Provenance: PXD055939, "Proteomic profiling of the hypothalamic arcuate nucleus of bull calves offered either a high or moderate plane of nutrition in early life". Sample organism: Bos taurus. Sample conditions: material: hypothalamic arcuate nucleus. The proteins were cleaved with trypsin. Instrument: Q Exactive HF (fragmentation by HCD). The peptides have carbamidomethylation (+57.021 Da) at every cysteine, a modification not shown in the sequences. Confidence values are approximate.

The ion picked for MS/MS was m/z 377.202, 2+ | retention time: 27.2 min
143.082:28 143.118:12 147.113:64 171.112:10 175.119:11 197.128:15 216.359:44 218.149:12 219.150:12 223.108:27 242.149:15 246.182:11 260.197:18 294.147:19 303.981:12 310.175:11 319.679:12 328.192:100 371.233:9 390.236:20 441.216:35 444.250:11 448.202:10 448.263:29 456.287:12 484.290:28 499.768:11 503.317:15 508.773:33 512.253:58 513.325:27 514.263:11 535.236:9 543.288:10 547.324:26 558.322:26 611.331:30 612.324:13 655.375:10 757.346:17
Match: AAVAFM(+15.99)K 99%
PTMs: oxidation on M6
Matched intensity: 28%
Backbone bonds with an ion: 5 of 6
From protein: von Willebrand factor A domain-containing protein 5A (VWA5A, F1N0E6)
Protein's organism: Bos taurus
Neutral mass: 752.389 Da
Residues the ladder does not order: none
Peak annotations: 143.08 (b2), 147.11 (y1), 242.15 (b3), 294.15 (y2), 441.22 (y3), 512.25 (y4), 547.32 (y5-CH4SO)